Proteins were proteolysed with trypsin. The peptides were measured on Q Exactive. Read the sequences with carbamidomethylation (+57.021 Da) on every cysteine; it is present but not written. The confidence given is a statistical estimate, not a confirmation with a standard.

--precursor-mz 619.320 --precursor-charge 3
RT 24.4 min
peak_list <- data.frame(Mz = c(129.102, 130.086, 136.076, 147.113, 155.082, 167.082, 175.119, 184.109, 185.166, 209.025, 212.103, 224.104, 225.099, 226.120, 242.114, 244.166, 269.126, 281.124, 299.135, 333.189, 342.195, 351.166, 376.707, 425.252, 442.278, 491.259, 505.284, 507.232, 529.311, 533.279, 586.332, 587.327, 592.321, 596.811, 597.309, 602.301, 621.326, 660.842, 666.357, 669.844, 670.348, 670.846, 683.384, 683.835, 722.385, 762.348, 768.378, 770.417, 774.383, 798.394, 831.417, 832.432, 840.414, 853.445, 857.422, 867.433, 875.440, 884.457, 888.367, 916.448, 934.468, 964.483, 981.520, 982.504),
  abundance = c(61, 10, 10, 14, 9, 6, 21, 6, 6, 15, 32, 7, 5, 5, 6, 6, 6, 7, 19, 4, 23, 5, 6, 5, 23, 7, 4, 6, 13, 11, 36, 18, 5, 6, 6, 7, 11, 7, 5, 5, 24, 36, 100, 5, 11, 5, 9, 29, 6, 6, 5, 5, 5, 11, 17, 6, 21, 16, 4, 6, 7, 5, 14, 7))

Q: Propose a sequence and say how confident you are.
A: LGPQHSPGTPNSPGSPLGR 0.99

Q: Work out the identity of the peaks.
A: 683.384 -> y7, 586.332 -> y6, 212.103 -> int(PN), 770.417 -> y8, 342.195 -> y7^2, 442.278 -> y4, 175.119 -> y1, 875.440 -> b9, 299.135 -> int(PNS), 857.422 -> b9-H2O, 884.457 -> y9, 981.520 -> y10, 529.311 -> y5, 533.279 -> b5, 155.082 -> int(GP), 224.104 -> int(SPG-H2O), 491.259 -> y10^2, 281.124 -> int(PNS-H2O), 602.301 -> b6-H2O, 867.433 -> y9-NH3, 242.114 -> int(SPG), 774.383 -> b8, 184.109 -> int(PN-CO), 376.707 -> y8-H2O^2, 964.483 -> y10-NH3, 666.357 -> y7-NH3, 226.120 -> int(PQ), 225.099 -> int(HS), 425.252 -> y4-NH3, 333.189 -> y7-H2O^2

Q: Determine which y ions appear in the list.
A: y1, y4, y5, y6, y7, y8, y9 and y10.

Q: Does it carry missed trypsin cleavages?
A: None present.